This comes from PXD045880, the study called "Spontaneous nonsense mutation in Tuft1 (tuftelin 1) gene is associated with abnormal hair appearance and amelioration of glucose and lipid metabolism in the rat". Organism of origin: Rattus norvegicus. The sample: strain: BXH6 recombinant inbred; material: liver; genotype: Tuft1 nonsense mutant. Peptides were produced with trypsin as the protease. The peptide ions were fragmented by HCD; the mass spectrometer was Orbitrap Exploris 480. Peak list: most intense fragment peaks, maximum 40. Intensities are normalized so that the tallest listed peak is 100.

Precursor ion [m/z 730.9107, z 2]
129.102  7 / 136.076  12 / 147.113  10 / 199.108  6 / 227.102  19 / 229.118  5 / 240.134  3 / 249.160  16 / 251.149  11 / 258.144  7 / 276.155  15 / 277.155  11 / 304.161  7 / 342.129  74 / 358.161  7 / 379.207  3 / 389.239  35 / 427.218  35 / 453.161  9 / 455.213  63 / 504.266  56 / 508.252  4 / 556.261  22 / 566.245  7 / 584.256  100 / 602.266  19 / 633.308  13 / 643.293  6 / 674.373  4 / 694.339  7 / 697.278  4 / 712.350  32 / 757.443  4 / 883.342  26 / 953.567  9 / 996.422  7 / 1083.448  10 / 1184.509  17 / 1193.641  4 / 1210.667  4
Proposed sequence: LHQEPVPTDLALK, probability 90%
Elemental formula: C66H109N17O20
Calculated monoisotopic mass: 1459.8035 Da
Error: +2.3 ppm
Species: Rattus norvegicus
Precursor neutral mass: 1459.807 Da
Order not shown by the fragments: P5-V6, P7-L12
Marked peaks: 251.149 (b(2)), 147.113 (y(1)), 953.567 (y(9)), 129.102 (y(1)-H2O), 1210.667 (y(11)), 757.443 (y(7)), 1193.641 (y(11)-NH3), 674.373 (y(12)^2), 508.252 (b(4)), 379.207 (b(3))
Probably mixed in: IYTSIGEDYDER (2+, m/z 730.83): 277.155 (b(2)), 304.161 (y(2)), 697.278 (y(5)), 883.342 (y(7)), 996.422 (y(8)), 1184.509 (y(10))